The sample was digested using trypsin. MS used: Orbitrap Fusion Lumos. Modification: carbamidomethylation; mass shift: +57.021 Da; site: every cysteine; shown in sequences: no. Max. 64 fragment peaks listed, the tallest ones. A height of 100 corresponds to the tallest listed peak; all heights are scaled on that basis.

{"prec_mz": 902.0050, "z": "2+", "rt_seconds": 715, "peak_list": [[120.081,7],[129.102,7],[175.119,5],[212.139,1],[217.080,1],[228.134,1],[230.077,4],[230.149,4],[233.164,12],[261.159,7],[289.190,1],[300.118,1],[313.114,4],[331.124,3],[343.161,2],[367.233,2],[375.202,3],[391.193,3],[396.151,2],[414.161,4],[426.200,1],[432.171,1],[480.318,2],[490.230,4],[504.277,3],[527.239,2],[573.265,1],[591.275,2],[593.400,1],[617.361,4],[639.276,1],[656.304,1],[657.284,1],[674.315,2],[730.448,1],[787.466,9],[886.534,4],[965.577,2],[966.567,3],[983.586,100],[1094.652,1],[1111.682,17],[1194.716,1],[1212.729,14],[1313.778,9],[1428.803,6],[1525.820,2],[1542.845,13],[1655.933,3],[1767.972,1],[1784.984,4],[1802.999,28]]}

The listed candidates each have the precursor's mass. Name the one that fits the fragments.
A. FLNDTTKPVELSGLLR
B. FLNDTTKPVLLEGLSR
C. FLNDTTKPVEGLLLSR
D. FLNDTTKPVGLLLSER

Choice D (FLNDTTKPVGLLLSER).

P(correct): 0.99
Peak identities: y1 +R (175.119), y3 +SE (391.193), y4 +L (504.277), y5 +L (617.361), y6 +L (730.448), y7 +G (787.466), y8 +V (886.534), y9 +P (983.586), y10 +K (1111.682), y11 +T (1212.729), y12 +T (1313.778), y13 +D (1428.803), y14 +N (1542.845), y15 +L (1655.933), b2 +FL (261.159), b3 +N (375.202), b4 +D (490.230), b5 +T (591.275), y9-H2O (965.577), y9-NH3 (966.567), y10-NH3 (1094.652), y11-H2O (1194.716), y14-NH3 (1525.820), b5-H2O (573.265), b6-H2O (674.315), a2 (233.164), parent (1802.999), TK-H2O internal (212.139), DT internal (217.080), LN internal (228.134), ND internal (230.077), TK internal (230.149), NDT-H2O internal (313.114), NDT internal (331.124), LND internal (343.161), PVGL internal (367.233), NDTT internal (432.171), PVGLL internal (480.318), PVGLLL internal (593.400), imm F (120.081)